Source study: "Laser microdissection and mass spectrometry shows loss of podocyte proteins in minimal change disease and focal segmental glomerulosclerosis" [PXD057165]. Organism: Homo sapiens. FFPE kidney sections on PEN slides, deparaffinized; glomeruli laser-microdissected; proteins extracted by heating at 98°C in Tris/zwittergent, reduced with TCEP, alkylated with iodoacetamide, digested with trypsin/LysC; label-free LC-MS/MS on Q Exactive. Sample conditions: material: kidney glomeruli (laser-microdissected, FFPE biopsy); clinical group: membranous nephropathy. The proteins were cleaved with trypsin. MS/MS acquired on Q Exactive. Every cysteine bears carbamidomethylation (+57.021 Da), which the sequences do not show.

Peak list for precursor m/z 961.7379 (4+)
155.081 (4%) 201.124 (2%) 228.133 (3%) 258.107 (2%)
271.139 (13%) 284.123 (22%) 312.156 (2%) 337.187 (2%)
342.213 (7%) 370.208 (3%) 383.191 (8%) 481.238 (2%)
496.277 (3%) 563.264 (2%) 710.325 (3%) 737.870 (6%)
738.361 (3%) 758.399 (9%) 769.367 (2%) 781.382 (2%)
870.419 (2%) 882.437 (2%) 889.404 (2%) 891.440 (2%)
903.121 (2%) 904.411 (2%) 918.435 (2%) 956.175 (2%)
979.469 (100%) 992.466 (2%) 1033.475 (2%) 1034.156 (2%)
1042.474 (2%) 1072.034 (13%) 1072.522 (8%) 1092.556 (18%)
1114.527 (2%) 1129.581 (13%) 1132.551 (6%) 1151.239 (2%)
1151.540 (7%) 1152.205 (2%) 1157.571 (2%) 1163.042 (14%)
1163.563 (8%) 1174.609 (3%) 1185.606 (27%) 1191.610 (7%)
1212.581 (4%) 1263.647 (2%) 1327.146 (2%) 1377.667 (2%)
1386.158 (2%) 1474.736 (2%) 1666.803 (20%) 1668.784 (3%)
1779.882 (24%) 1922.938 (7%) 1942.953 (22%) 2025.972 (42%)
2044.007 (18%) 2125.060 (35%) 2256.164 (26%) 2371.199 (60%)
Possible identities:
1. (+26.02)-LGTIRPSSSVMNMHEIYTVLNPGEVLPTAFEASEK (confidence 0.35)
Fragment matches: internal PG (155.081) | internal TV (201.124) | internal LN (228.133) | internal PGE (284.123) | internal PGEV (383.191) | y9-H2O 2+ (481.238) | internal PGEVL (496.277) | y5 (563.264) | y6 (710.325) | y14 2+ (737.870) | y7 (781.382) | y8 (882.437) | y9 (979.469) | b19 2+ (1072.034) | y10 (1092.556) | y11-NH3 (1174.609) | b21 2+ (1185.606) | y11 (1191.610) | b24 2+ (1327.146) | y13 (1377.667) | y14 (1474.736) | b15 (1666.803) | b16 (1779.882) | b17 (1942.953) | b18-H2O (2025.972) | b18 (2044.007) | b19-H2O (2125.060) | b20 (2256.164)